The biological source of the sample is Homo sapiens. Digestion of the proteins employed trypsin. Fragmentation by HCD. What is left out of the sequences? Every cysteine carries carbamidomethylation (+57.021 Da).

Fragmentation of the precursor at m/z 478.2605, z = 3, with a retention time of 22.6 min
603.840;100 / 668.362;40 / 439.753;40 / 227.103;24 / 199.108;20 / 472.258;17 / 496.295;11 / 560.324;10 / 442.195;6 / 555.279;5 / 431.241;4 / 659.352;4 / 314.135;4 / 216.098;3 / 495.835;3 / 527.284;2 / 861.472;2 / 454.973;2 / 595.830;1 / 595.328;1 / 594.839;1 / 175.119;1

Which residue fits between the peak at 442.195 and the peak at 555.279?
Subtraction gives 113.084, which matches the residue mass of leucine or isoleucine (L/I) (113.084).

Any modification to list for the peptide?
Modifications to report: none.

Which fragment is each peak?
mz,ion
175.12,y1 +R
439.75,y7 2+
496.30,y8 2+ +I
560.32,y9 2+ +Q
603.84,y10 2+ +S
668.36,y11 2+ +E
227.10,b2 +PE
314.14,b3 +S
442.20,b4 +Q
555.28,b5 +I
861.47,y7-NH3
431.24,y7-NH3 2+
594.84,y10-H2O 2+
595.33,y10-NH3 2+
659.35,y11-H2O 2+
199.11,a2
527.28,a5
472.26,prec-H2O 3+
216.10,int SQ
595.83,y10-NH3 2+ isotope

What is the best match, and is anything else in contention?
  PESQIPPQRPQR (prob. 0.99)

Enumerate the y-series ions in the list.
y1, y7, y8, y9, y10 and y11.